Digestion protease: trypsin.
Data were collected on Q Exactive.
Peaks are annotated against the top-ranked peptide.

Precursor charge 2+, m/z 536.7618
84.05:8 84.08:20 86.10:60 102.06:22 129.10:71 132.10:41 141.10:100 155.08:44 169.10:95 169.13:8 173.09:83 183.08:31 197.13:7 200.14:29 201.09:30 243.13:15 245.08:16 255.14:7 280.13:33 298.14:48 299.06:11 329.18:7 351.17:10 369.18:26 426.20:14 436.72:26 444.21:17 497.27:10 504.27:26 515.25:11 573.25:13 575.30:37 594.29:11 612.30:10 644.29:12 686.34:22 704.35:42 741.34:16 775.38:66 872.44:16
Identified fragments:
84.05  imm. E-H2O
84.08  imm. K-NH3
86.10  imm. L/I
102.06  a1
132.10  y1
141.10  int. AP-CO
169.10  int. AP
173.09  a2
183.08  b2-H2O
200.14  int. AK
201.09  b2
243.13  y2-H2O
245.08  int. DE
280.13  b3-H2O
298.14  b3
329.18  int. EAK
351.17  b4-H2O
369.18  b4
436.72  y8++
444.21  int. EAKD
497.27  int. PAEAK
504.27  y4
575.30  y5
612.30  int. PAEAKD
686.34  y6-H2O
704.35  y6
775.38  y7
872.44  y8
Matches:
1. EAPAEAKDEL 0.99
Modified residues: none | Elemental formula: C45H73N11O19 | Intensity explained: 81% | Backbone bonds with an ion: 6 of 9 | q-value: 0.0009 | Precursor neutral mass: 1071.509 Da | Order not shown by the fragments: E1-A2, K7-E9